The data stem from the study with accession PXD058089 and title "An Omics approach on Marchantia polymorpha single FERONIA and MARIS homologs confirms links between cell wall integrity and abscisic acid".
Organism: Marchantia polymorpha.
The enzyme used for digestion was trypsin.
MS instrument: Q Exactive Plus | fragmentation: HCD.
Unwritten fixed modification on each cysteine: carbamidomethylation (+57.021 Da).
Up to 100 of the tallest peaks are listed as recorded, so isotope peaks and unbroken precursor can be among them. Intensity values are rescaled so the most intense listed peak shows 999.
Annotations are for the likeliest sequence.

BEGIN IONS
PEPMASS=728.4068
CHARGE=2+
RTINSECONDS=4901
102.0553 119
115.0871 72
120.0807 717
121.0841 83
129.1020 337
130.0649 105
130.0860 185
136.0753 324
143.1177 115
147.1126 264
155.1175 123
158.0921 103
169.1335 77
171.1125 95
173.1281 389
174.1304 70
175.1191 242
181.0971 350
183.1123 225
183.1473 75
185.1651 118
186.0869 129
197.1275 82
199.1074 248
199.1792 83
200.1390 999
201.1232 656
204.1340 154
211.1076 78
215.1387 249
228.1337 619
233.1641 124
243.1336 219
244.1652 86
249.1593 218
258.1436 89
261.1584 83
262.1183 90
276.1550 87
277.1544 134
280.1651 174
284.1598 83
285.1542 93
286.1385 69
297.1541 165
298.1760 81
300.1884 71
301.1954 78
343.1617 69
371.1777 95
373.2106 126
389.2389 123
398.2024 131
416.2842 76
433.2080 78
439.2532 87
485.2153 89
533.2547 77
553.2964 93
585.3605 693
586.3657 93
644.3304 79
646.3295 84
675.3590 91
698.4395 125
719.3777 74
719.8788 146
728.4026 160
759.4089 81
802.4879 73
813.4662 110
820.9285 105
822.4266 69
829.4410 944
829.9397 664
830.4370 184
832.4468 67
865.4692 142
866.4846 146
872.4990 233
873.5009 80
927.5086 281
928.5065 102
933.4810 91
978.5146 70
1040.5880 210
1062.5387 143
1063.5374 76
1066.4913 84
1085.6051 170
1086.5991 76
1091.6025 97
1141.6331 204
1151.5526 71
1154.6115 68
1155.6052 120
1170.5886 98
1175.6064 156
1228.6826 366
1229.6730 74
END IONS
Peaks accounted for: 147.1126: y1 +K, 276.1550: y2 +E, 389.2389: y3 +L, 585.3605: y5 +PV, 698.4395: y6 +I, 813.4662: y7 +D, 927.5086: y8 +N, 1040.5880: y9 +L, 1141.6331: y10 +T, 1228.6826: y11 +S, 228.1337: b2 +NL, 129.1020: y1-H2O, 130.0860: y1-NH3, 258.1436: y2-H2O, 211.1076: b2-NH3, 297.1541: b3-H2O, 398.2024: b4-H2O, 200.1390: a2, 719.8788: parent-NH3^2+, 728.4026: parent^2+, 343.1617: int LND, 439.2532: int PVLE, 102.0553: imm E, 586.3657: y5 isotope, 928.5065: y8 isotope
Putative peptide: NLSTLNDIPVLEK
Reliability: 0.99
Molecular formula: C64H110N16O22
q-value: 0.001
Source protein: 50S ribosomal protein L31 (AXG93_167s1390, A0A176WNA1)
Location: 107-119
Taxon: Marchantia polymorpha
Measured neutral mass: 1454.799 Da